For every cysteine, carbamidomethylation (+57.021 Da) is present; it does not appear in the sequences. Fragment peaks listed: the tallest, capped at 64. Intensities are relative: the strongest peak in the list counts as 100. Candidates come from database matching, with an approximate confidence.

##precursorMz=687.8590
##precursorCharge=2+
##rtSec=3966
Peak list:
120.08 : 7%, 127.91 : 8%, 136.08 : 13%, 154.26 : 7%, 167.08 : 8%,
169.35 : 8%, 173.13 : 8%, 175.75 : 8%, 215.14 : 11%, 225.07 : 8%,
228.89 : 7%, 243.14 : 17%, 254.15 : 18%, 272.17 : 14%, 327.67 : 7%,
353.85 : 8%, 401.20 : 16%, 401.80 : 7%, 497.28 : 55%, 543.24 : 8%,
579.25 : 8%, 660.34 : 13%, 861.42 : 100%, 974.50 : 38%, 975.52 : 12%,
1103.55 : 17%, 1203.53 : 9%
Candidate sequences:
1. ASIEISNYPQPR	90%
Mods: none; Precursor neutral mass: 1373.703 Da
Annotated peaks:
136.08  Imm-Y
215.14  internal-IE-CO
243.14  internal-IE
254.15  b3-H2O
272.17  y2
401.20  b4
497.28  y4
660.34  y5
861.42  y7
974.50  y8
1103.55  b10

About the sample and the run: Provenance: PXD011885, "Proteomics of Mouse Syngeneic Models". The sample was sourced from Mus musculus. Experimental condition: strain: A20; tumor type: B cell lymphoma; extract: membrane-enriched fraction. Protease for the digest: trypsin. Fragmentation was carried out by HCD, with Q Exactive as the instrument.